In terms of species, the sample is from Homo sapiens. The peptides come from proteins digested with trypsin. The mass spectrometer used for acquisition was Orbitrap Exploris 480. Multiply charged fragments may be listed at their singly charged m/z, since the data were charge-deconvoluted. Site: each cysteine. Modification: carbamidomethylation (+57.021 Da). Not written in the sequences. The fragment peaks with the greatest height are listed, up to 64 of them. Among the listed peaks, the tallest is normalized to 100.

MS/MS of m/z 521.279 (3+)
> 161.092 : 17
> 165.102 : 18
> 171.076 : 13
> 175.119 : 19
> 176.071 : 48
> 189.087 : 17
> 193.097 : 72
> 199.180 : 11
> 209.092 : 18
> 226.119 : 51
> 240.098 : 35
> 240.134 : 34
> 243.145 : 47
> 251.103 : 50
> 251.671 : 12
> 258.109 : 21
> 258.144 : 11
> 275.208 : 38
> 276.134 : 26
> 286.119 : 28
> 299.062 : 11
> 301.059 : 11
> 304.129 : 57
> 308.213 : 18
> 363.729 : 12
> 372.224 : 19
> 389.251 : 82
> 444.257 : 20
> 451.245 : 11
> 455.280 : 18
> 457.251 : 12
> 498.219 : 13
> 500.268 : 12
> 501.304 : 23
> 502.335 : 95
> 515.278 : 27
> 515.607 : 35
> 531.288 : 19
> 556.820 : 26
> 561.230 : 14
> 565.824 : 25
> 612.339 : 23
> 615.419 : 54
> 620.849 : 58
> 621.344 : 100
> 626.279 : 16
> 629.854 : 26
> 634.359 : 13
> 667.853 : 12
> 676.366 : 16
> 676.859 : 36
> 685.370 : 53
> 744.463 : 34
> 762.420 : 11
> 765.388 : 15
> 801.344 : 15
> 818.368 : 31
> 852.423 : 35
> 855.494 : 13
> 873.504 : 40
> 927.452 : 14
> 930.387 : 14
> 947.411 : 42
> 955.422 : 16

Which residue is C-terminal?
Lysine [K].

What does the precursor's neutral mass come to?
1560.815 Da, obtained as 3 × (m/z − 1.00728).

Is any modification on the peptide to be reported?
Yes. To be listed: formylation on the N-terminus.

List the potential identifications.
[Formyl]-FQQEKEELINKK
Chance of being right: 85%

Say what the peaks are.
176.071: b1
240.098: int(QE-H2O)
240.134: int(EK-H2O)
243.145: int(NK)
251.671: y4++
258.109: int(QE)
258.144: int(EK)
275.208: y2
276.134: a2
286.119: b2-H2O
304.129: b2
308.213: y5++
363.729: y6-H2O++
372.224: y3-NH3
389.251: y3
500.268: int(KEEL)
501.304: y8++
502.335: y4
515.278: prec-H2O+++
515.607: prec-NH3+++
556.820: y9-H2O++
561.230: b4
565.824: y9++
615.419: y5
620.849: y10-H2O++
621.344: y10-NH3++
629.854: y10++
685.370: y11-NH3++
744.463: y6
801.344: b6-NH3
818.368: b6
855.494: y7-H2O
873.504: y7
930.387: b7-NH3
947.411: b7

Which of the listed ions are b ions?
b1, b2, b4, b6 and b7.

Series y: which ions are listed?
y2, y3, y4, y5, y6, y7, y8, y9 and y10.